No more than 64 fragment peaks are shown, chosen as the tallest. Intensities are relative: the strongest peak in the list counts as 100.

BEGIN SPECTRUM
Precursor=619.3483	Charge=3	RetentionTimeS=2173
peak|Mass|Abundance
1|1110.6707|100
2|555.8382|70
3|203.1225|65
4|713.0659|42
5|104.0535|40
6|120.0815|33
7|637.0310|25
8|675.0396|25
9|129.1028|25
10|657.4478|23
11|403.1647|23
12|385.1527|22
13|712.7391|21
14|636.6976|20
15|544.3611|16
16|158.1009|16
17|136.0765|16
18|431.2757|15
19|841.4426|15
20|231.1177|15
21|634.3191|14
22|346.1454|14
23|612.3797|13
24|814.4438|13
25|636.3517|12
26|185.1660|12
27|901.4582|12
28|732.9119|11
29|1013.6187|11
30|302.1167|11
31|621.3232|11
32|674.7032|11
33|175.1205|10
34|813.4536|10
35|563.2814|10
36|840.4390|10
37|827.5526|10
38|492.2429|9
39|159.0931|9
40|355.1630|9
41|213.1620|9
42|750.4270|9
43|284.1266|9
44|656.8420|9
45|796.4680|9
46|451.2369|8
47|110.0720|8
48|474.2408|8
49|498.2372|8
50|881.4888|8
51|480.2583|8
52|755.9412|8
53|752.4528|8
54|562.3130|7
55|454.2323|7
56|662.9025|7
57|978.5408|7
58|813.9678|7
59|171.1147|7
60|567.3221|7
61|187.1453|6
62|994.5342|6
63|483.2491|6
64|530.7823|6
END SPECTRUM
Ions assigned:
- y4, 431.2757
- y5 +L, 544.3611
- y6 +I, 657.4478
- y8 +AV, 827.5526
- y10 +GE, 1013.6187
- y11 +P, 1110.6707
- y11^2, 555.8382
- y12^2 +I, 612.3797
- y13^2 +T, 662.9025
- y14^2 +W, 755.9412
- y15^2 +D, 813.4536
- b2 +MV, 231.1177
- b3 +D, 346.1454
- y1-H2O, 129.1028
- a2, 203.1225
- internal-AV, 171.1147
- internal-VI-CO, 185.1660
- internal-VI, 213.1620
- internal-PGE, 284.1266
- internal-DW, 302.1167
- internal-PGEA, 355.1630
- internal-DWT-H2O, 385.1527
- internal-DWT, 403.1647
- internal-PGEAV, 454.2323
- imm. M, 104.0535
- imm. W, 159.0931
Peptide matches:
1. MVDWTIPGEAVILGRAK	firm
Mods: none
Formula: C84H138N22O23S
Calculated monoisotopic mass: 1855.0026 Da
Error: +11.0 ppm
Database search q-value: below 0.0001
Protein: CO-methylating acetyl-CoA synthase (DEACI_1304, A0A8S0WGF2)
Position in protein: 145-161
Protein's organism: Acididesulfobacillus acetoxydans
Neutral mass: 1855.023 Da
Order not fixed by the main ion series: M1-V2, G8-E9, A10-V11, G14-K17

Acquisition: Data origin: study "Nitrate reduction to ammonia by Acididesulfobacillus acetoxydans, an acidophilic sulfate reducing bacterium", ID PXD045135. This one is from Acididesulfobacillus acetoxydans. enzyme=trypsin. Spectra from Orbitrap Exploris 480, fragmentation method HCD.